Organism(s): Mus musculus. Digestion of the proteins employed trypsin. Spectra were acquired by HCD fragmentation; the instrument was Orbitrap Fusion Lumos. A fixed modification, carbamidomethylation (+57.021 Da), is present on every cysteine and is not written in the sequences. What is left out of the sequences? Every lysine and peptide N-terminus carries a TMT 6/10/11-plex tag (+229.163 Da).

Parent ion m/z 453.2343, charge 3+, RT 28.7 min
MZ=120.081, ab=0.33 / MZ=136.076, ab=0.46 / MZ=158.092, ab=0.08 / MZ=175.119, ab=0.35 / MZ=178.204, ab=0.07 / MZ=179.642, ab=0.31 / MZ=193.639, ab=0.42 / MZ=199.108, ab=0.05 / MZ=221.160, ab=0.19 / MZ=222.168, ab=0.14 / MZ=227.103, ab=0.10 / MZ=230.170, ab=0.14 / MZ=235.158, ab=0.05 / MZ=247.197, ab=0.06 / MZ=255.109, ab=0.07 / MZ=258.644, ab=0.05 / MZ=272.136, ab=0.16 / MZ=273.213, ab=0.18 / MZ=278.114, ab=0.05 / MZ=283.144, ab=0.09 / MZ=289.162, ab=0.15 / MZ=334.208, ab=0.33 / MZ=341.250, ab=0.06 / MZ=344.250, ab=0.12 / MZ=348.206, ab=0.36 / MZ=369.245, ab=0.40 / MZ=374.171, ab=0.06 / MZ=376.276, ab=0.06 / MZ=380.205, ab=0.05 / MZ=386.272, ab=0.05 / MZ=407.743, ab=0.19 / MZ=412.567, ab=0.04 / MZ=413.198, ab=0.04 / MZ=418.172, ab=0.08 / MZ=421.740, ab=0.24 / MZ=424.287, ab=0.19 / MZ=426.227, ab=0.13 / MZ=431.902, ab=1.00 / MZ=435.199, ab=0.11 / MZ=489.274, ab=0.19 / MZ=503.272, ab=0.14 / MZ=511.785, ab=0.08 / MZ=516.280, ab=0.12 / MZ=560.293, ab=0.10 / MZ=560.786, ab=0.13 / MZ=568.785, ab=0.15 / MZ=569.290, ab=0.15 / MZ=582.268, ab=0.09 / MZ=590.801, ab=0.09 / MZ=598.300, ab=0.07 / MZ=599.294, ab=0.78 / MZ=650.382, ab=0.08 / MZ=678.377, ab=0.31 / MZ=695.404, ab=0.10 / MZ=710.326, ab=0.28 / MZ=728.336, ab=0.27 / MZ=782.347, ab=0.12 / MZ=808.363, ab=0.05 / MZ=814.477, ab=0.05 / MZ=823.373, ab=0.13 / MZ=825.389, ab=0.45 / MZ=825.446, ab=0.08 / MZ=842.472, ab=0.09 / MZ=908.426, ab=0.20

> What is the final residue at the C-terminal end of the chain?
It is arginine (R).

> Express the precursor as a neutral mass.
By the relation M = (m/z − 1.00728) × 3, M is 1356.681 Da.

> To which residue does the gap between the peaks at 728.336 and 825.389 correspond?
The gap comes to 97.053. The residue that fits is proline (P), residue mass 97.053.

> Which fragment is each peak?
175.119 y(1) +R, 289.162 y(2) +N, 599.294 y(4) +FY, 728.336 y(5) +E, 825.389 y(6) +P, 413.198 y(6)++, 386.272 b(1) +R, 193.639 b(1)++, 380.205 b(4)++ +M[Oxidation]PE, 158.092 y(1)-NH3, 272.136 y(2)-NH3, 435.199 y(3)-NH3, 582.268 y(4)-NH3, 710.326 y(5)-H2O, 808.363 y(6)-NH3, 908.426 y(7)-CH4SO, 516.280 b(2)-NH3, 258.644 b(2)-NH3++, 695.404 b(4)-CH4SO, 842.472 b(5)-CH4SO, 431.902 prec-CH4SO+++, 374.171 int(PEF), 120.081 immonium F, 136.076 immonium Y, 230.170 tag ion

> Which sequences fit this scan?
RM[Oxidation]PEFYNR
Probability correct: 0.99

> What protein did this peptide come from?
Argininosuccinate synthase (Ass1, P16460), residues 146 to 153.

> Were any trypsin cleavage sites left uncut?
Cleavage was missed after R1, for a total of 1.

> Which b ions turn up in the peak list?
b1 and b4.

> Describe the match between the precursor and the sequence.
The mass error is -0.1 ppm, as the calculated m/z is 453.2343.